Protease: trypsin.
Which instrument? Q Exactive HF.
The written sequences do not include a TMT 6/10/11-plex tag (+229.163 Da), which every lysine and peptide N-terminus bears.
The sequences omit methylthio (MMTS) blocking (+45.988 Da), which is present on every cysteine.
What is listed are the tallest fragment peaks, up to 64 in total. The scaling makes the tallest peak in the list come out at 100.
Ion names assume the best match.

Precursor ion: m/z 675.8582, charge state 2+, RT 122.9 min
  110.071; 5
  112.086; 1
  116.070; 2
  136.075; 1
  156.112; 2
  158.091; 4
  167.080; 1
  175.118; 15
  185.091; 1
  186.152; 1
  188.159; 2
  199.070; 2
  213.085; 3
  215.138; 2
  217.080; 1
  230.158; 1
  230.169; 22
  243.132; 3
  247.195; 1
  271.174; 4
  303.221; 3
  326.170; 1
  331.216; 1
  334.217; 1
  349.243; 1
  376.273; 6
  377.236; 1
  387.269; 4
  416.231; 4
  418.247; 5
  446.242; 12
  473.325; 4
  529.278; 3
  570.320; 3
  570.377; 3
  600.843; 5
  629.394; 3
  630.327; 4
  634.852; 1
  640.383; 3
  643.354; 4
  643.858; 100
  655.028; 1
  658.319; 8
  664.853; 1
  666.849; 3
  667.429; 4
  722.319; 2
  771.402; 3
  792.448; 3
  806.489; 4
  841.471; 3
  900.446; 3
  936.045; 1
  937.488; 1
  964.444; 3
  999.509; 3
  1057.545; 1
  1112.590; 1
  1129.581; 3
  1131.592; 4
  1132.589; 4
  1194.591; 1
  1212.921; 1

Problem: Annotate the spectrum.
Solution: 175.118 [y1 +R]; 387.269 [y3 +VL]; 629.394 [y5 +LE]; 331.216 [b1 +T]; 446.242 [b2 +D]; 722.319 [b4 +M[Oxidation]E]; 964.444 [b6 +LE]; 158.091 [y1-NH3]; 271.174 [y2-NH3]; 841.471 [y7-CH4SO]; 529.278 [b3-CH4SO]; 658.319 [b4-CH4SO]; 771.402 [b5-CH4SO]; 900.446 [b6-CH4SO]; 999.509 [b7-CH4SO]; 1112.590 [b8-CH4SO]; 303.221 [a1]; 418.247 [a2]; 643.858 [parent-CH4SO++]; 666.849 [parent-H2O++]; 112.086 [imm. R-NH3]; 230.169 [intact tag]

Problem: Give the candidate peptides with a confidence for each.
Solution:
* TDM[Oxidation]ELEVLR 0.99

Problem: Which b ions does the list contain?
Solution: b1, b2, b4 and b6.